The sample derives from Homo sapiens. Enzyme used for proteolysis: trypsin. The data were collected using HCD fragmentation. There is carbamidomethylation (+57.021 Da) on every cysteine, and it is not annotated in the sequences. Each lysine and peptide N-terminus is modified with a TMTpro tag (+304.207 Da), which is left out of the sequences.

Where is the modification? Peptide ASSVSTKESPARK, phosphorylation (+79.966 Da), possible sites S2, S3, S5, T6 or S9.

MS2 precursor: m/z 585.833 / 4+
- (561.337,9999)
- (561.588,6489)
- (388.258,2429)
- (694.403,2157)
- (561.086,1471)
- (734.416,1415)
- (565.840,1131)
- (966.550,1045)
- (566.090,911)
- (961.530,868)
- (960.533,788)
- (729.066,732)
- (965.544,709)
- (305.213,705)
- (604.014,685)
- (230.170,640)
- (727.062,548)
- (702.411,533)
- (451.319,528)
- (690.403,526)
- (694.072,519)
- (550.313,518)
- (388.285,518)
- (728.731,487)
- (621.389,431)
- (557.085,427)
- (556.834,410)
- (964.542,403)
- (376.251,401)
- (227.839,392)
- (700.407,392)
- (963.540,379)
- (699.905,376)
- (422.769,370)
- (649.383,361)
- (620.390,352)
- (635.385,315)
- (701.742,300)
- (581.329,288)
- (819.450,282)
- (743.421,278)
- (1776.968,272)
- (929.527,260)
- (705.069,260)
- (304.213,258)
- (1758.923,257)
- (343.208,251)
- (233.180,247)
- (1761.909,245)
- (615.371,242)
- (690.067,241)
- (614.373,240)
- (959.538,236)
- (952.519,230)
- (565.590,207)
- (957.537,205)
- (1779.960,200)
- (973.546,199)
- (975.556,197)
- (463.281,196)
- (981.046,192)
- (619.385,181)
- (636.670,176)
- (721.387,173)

The position is S9, as in ASSVSTKES(+79.97)PARK. S9 accounts for b7++ at 635.385 and b8++ at 699.905, which T6 cannot do. The site that agrees with b7++ at 635.385 and b8++ at 699.905 is S9 and not S5. b3 at 550.313, b4 at 649.383 and b8++ at 699.905 will fit S9 but will not fit S3.

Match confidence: 0.99
Peak annotations: y1 = 451.319, y2++ = 304.213, y4++ = 388.258, b1 = 376.251, b2 = 463.281, b3 = 550.313, b4 = 649.383, b7++ = 635.385, b8++ = 699.905, y5-H3PO4++ = 422.769, y7-H2O++ = 743.421, b6-H2O = 819.450, b9-H3PO4++ = 734.416, a4 = 621.389, precursor-H3PO4++++ = 561.337, precursor-H2O++++ = 581.329, cleaved tag = 305.213, precursor-H3PO4++++ isotope = 561.588, b8++ isotope = 700.407